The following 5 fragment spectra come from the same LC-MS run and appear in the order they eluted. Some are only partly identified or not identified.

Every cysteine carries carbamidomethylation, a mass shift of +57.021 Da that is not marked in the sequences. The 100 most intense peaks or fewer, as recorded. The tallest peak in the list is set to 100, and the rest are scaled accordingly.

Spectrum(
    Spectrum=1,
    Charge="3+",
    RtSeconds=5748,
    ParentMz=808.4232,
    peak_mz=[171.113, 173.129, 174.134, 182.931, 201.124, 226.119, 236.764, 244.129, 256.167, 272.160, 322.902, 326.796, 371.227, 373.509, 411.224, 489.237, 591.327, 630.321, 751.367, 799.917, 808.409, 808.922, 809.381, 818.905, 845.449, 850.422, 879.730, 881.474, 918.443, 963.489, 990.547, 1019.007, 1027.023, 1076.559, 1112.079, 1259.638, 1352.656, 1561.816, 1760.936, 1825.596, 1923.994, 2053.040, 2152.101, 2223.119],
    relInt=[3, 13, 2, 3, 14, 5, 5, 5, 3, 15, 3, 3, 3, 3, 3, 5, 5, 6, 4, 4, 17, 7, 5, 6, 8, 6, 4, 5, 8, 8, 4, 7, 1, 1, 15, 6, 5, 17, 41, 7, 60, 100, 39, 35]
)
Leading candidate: SLAVEYAQSGIRVNAICPGYVR
ID confidence: fairly confident, 90%
Competing matches: none close
Assignments:
171.113 → internal AV
173.129 → a2
174.134 → a2 isotope
201.124 → b2
272.160 → b3
371.227 → b4
591.327 → y5
751.367 → y6
845.449 → y15^2
918.443 → y8-NH3
1027.023 → y18^2
1076.559 → y19^2
1112.079 → y20^2
1561.816 → y14
1760.936 → y16
1923.994 → y17
2053.040 → y18
2152.101 → y19
2223.119 → y20

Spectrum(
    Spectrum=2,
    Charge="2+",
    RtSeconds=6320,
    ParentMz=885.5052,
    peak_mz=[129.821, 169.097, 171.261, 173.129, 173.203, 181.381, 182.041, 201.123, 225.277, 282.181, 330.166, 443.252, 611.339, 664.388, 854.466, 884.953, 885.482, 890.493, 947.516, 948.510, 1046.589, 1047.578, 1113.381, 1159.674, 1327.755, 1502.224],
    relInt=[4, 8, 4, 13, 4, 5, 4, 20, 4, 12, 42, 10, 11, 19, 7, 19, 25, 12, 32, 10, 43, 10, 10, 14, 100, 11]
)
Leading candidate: SLELPAIVGTGSVTAQVK
ID confidence: fairly confident, 90%
Competing matches: none close
Assignments:
169.097 → internal PA
173.129 → a2
201.123 → b2
282.181 → internal LPA
330.166 → b3
443.252 → b4
611.339 → b6
664.388 → y14^2
890.493 → y9
947.516 → y10
1046.589 → y11
1159.674 → y12
1327.755 → y14

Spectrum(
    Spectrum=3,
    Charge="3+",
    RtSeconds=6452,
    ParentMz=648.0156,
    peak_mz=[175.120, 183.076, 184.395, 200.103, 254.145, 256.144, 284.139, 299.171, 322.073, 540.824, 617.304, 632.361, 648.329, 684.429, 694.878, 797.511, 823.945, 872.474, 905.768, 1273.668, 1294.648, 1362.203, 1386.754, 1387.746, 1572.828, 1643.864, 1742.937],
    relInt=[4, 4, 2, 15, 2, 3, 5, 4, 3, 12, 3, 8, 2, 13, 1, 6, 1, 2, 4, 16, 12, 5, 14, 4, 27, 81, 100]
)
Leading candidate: AQVAWIALRDADCALIR
ID confidence: fairly confident, 90%
Competing matches: none close
Assignments:
175.120 → y1
183.076 → b2-NH3
200.103 → b2
299.171 → b3
632.361 → y5
1273.668 → y11
1386.754 → y12
1387.746 → y12 isotope
1572.828 → y13
1643.864 → y14
1742.937 → y15

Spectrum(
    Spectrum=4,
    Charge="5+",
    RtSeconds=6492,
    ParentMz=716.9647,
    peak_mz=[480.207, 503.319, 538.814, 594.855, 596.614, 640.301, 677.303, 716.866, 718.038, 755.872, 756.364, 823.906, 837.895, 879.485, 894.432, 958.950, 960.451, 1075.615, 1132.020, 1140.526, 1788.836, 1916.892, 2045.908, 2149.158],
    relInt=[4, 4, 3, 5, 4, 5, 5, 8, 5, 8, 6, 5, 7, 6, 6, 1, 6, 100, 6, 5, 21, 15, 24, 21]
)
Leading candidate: VM(ox)VTSHLGRPTEGEYNEEFSLLPVVNYLKDK
ID confidence: fairly confident, 90%
Competing matches: none close
Assignments:
503.319 → y4
594.855 → y10^2
596.614 → b16^3
755.872 → b14^2
879.485 → y7
894.432 → b16^2
958.950 → b17^2
1075.615 → y9
1132.020 → b20-NH3^2
1140.526 → b20^2
1916.892 → b17
2045.908 → b18

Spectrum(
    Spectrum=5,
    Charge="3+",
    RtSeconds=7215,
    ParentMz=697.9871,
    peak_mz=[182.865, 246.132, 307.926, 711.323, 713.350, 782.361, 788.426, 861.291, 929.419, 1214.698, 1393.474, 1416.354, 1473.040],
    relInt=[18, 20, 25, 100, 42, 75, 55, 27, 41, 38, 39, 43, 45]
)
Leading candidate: ADFTDTVIDNAFAGGYMAGR
ID confidence: tentative, 60%
Competing matches: something else (tentative, 40%)
Assignments:
711.323 → y7
782.361 → y8
929.419 → y9

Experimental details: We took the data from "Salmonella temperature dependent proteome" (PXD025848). Source organism: Salmonella enterica subsp. enterica serovar Typhimurium str. 14028S. Late-log cells lysed in 9.3 M urea; DTT reduction, iodoacetamide alkylation, LysC/trypsin digestion; nano-LC on PepMap C18 (50 cm, 180 min gradient) with Q Exactive Plus, data-dependent MS/MS, label-free quantification. The sample: strain: 14028s (NCTC 12023); genotype: wild type; material: whole cell lysate; treatment: growth temperature 20 °C; medium: LB medium. The protein sample was treated with trypsin for digestion.